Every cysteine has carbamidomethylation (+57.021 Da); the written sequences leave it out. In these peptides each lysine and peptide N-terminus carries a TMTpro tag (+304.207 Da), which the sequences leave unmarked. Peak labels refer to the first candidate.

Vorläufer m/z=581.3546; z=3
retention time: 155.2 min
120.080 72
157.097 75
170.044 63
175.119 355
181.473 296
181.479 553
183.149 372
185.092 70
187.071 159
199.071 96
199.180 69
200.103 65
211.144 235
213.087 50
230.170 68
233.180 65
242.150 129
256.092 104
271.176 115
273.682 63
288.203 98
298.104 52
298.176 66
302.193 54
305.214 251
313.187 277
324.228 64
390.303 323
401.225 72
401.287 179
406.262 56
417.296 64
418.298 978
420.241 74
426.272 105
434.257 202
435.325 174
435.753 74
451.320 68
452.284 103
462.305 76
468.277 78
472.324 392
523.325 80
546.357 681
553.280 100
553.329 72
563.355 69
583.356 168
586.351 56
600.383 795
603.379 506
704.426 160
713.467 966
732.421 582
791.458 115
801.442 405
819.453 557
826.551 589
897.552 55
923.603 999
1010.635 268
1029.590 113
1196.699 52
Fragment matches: [(923.603, "y8"), (418.298, "b1"), (713.467, "y6"), (600.383, "y5"), (546.357, "b2"), (826.551, "y7"), (732.421, "b4"), (819.453, "b5"), (603.379, "b3"), (801.442, "b5-H2O"), (472.324, "y4"), (183.149, "internal-PL-CO"), (175.119, "y1"), (390.303, "a1"), (313.187, "internal-LQA"), (1010.635, "y9"), (305.214, "cleaved tag"), (211.144, "internal-PL"), (401.287, "y3"), (583.356, "y5-NH3"), (704.426, "a4"), (187.071, "internal-GE"), (242.150, "internal-LQ"), (791.458, "a5"), (271.176, "y2-NH3"), (1029.590, "b7"), (426.272, "internal-LLQA"), (452.284, "internal-PLLQ"), (288.203, "y2"), (523.325, "internal-PLLQA"), (462.305, "y8^2"), (157.097, "internal-SP-CO"), (185.092, "internal-SP"), (298.176, "internal-SPL"), (200.103, "internal-QA"), (324.228, "internal-PLL"), (586.351, "b3-NH3"), (1196.699, "y11")]
Proposed peptide: LQGESPLLQALIR (prob. 0.99)
Mods: only the fixed ones | Calculated mass: 1741.0423 Da | Mass error: -0.2 ppm | Bond coverage: 12 of 12 | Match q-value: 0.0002 | Residues whose order the peaks leave open: none

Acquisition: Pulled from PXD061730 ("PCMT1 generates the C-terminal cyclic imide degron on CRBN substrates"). The study's record names Homo sapiens and Mus musculus. The sample: run type: fraction series; material: hippocampus; tmt channels: wild type and Crbn knockout mice (4 each); fraction: 4. Proteolysis: trypsin. Setup: Orbitrap Eclipse, HCD.